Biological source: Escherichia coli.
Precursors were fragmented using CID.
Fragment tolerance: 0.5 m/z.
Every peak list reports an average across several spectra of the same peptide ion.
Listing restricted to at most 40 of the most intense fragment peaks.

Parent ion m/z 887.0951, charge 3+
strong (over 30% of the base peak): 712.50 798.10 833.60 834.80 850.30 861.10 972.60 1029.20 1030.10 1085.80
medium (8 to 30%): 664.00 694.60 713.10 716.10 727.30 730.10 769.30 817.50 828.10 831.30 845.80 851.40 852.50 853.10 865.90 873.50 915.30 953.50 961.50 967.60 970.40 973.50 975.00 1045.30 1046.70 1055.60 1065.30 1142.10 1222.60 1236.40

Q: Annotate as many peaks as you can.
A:
- 727.30: y7
- 961.50: y9 +YA
- 664.00: y12 2+ +HDL
- 712.50: y13 2+ +P
- 769.30: y14 2+ +N
- 798.10: y15 2+ +G
- 833.60: y16 2+ +A
- 915.30: y17 2+ +Y
- 972.60: y18 2+ +D
- 1029.20: y19 2+ +L
- 1085.80: y20 2+ +I
- 1142.10: y21 2+ +L
- 1222.60: y22 2+ +C(cam)
- 831.30: b7
- 1065.30: b9 +YA
- 1236.40: b11 +GN
- 850.30: b15 2+

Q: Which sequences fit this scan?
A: {"TDC(cam)LILDYAGNPHDLYAPEVGTPK": 0.99}

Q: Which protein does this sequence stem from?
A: Putative DNA repair helicase RadD (radD, P33919), residues 349 to 372.

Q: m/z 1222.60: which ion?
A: m/z 1222.60: y22 2+, the last 22 residues (CLILDYAGNPHDLYAPEVGTPK), charge 2+.

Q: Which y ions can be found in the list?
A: y7, y9, y12, y13, y14, y15, y16, y17, y18, y19, y20, y21 and y22.